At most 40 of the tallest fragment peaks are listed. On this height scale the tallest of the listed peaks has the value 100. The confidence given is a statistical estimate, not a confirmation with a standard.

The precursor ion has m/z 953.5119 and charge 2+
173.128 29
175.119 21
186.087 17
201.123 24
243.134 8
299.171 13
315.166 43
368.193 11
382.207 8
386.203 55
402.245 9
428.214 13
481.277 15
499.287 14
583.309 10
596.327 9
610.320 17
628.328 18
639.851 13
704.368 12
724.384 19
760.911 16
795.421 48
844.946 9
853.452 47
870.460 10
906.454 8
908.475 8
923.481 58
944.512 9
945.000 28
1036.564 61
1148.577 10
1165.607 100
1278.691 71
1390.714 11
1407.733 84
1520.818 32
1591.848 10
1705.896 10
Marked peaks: 175.12 y1 +R | 402.25 y3 +NL | 596.33 y4 +H[+57.0215] | 724.38 y5 +Q | 795.42 y6 +A | 923.48 y7 +Q | 1036.56 y8 +L | 1165.61 y9 +E | 583.31 y9++ | 1278.69 y10 +I | 639.85 y10++ | 1407.73 y11 +E | 704.37 y11++ | 1520.82 y12 +L | 760.91 y12++ | 1591.85 y13 +A | 1705.90 y14 +N | 853.45 y14++ | 201.12 b2 +TV | 315.17 b3 +N | 386.20 b4 +A | 499.29 b5 +L | 628.33 b6 +E | 870.46 b8 +IE | 906.45 y7-NH3 | 1148.58 y9-NH3 | 1390.71 y11-NH3 | 844.95 y14-NH3++ | 368.19 b4-H2O | 481.28 b5-H2O | 610.32 b6-H2O | 173.13 a2 | 944.51 p-H2O++ | 945.00 p-NH3++ | 186.09 int. NA | 243.13 int. LE | 299.17 int. NAL | 428.21 int. NALE
What it could be:
1) TVNALEIELQAQH[+57.0215]NLR, highly likely
Chemical formula: C81H136N26O27
Mass error: +1.3 ppm
Observed mass: 1905.009 Da

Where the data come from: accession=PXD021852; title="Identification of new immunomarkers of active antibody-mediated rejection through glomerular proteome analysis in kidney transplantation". Sample origin: Homo sapiens. Proteins were proteolysed with trypsin. Acquired on Orbitrap Fusion Lumos.